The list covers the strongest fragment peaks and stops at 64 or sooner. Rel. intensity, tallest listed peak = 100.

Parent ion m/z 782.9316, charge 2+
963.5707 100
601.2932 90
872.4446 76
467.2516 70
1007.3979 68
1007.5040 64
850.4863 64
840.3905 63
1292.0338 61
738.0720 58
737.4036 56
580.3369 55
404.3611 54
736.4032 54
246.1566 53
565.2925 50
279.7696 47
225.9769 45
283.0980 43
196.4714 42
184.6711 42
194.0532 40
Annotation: 467.2516: b4, 580.3369: b5, 601.2932: y5, 872.4446: y8
First choice: [Gln->pyro-Glu]-QILEILSALPNDQK (prob. 0.90)
Chemical formula: C70H117N17O23
Theoretical neutral mass: 1563.8508 Da
Mass error: -1.4 ppm
Intensity explained: 22%
Backbone bonds with an ion: 4 of 13
Protein: Vacuolar-sorting protein BRO1 (BRO1, P48582)
Position in protein: 468-481
Protein's organism: Saccharomyces cerevisiae
Residues the ladder does not order: Q1-E4, S7-L9, P10-K14

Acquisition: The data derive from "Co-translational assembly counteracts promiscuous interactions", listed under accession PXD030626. The sample was prepared from Saccharomyces cerevisiae. Digested with trypsin. Data acquired on Orbitrap Fusion Lumos. The software merged each recognised isotope cluster into one peak at charge 1.